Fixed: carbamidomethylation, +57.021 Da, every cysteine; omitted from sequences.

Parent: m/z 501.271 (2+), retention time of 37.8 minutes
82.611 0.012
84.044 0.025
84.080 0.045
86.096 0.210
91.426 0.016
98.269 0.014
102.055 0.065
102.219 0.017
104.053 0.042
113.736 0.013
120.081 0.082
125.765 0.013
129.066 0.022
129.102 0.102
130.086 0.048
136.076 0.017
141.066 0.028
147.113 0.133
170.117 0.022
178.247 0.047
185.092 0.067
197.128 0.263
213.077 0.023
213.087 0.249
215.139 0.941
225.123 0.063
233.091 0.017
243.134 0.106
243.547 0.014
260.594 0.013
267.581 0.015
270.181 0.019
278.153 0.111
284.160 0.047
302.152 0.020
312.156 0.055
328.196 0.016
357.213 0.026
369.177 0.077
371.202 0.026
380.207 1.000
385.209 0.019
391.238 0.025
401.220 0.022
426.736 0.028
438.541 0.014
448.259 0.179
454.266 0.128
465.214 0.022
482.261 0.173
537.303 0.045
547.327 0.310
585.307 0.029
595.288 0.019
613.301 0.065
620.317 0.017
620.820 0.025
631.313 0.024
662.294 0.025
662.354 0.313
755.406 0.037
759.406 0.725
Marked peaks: y1 = 147.113; y2 = 278.153; y3 = 391.238; y4 = 448.259; y5 = 547.327; y6 = 662.354; y7 = 759.406; y7++ = 380.207; b2 = 243.134; y1-H2O = 129.102; y1-NH3 = 130.086; y7-H2O++ = 371.202; b2-H2O = 225.123; a1 = 102.055; a2 = 215.139; internal PD-CO = 185.092; internal PD = 213.087; internal VGL = 270.181; internal GLM = 302.152; internal PDV = 312.156; internal PDVG = 369.177; internal DVGL = 385.209; internal VGLM = 401.220; internal PDVGL = 482.261; internal PDVGLM = 613.301; E-H2O immonium = 84.044; K-NH3 immonium = 84.080; L/I immonium = 86.096; M immonium = 104.053
Top hit: ELPDVGLMK
Estimated confidence: 99%
Formula: C44H76N10O14S; Calculated monoisotopic mass: 1000.5263 Da; Bonds covered: 7 of 8; Observed mass: 1000.527 Da

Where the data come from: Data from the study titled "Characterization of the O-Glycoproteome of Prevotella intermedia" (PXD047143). Organism(s): Prevotella intermedia ATCC 25611 = DSM 20706. Experimental condition: strain: ATCC 25611. Protein digestion was performed with trypsin. Instrument | Orbitrap Fusion Lumos.